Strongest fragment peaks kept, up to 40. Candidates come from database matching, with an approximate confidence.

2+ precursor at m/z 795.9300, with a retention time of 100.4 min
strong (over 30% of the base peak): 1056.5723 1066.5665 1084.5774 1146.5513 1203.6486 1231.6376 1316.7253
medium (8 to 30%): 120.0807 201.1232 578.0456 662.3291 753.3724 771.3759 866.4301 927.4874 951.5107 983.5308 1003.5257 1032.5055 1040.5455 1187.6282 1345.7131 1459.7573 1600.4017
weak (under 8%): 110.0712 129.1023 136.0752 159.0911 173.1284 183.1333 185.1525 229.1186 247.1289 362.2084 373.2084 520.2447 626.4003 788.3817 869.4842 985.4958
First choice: SLIGVRNENTFLDL
How sure: 0.99
PTMs: none | Molecular formula: C70H115N19O23 | Error: +2.6 ppm | Share of listed intensity explained: 57% | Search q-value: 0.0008 | From protein: UTP--glucose-1-phosphate uridylyltransferase (Ugp2, Q91ZJ5) | Organism: Mus musculus | Observed mass: 1589.845 Da | Peptide ends: one end was not made by the enzyme | Order not shown by the fragments: S1-L2, I3-R6, N7-E8
Peak assignments: 120.0807 = immonium F; 173.1284 = a2; 201.1232 = b2; 229.1186 = y2-H2O; 247.1289 = y2; 362.2084 = b7-NH3^2; 626.4003 = b6; 869.4842 = b8; 983.5308 = b9; 1066.5665 = b10-H2O; 1084.5774 = b10; 1203.6486 = a11; 1231.6376 = b11; 1459.7573 = b13

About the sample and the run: Biological source: Mus musculus. The sample: strain: CBB6F1; material: mandible (dentary); genotype: wild type; treatment: post-mortem at 21 °C; time: 24 h post-mortem. Proteins were subjected to digestion with trypsin. These spectra were measured on Q Exactive.